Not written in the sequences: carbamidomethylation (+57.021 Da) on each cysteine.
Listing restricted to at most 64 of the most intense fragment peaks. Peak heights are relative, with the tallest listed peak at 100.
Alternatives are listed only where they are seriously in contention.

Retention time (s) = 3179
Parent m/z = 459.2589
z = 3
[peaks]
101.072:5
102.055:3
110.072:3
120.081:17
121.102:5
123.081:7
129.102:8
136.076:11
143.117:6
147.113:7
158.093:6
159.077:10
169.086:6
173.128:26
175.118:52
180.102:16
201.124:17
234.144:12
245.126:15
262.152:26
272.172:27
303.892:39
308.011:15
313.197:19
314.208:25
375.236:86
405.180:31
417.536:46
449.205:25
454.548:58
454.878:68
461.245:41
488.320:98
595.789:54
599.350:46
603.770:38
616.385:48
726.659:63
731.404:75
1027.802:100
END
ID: TVLM[Oxidation]LADQLLSR (99%)
PTMs: oxidation on M4 | Theoretical neutral mass: 1374.7541 Da | Precursor mass error: +0.6 ppm | Share of listed intensity explained: 45% | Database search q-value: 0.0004 | Precursor neutral mass: 1374.755 Da | Order not shown by the fragments: T1-V2, L5-A6
Ion assignments: y4 488.32, y3 375.24, y6 731.40, y1 175.12, y5 616.39, y5-NH3 599.35, b4 461.25, y2 262.15, a2 173.13, b3 314.21, b2 201.12, y2-NH3 245.13, y1-NH3 158.09, immonium Q 101.07

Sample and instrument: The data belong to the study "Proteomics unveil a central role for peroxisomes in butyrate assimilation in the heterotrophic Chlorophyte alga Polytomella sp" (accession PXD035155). The sample was sourced from Polytomella sp. SAG 198.80. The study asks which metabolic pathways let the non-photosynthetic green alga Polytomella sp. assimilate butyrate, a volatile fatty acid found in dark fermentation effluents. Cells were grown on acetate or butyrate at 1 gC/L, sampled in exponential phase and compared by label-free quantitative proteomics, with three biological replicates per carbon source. Conditions of this sample: strain: SAG 198.80; material: cells; medium: HAP medium with acetate (1 gC/L); time: exponential growth phase. For digestion, trypsin was used. Which instrument? Q Exactive HF.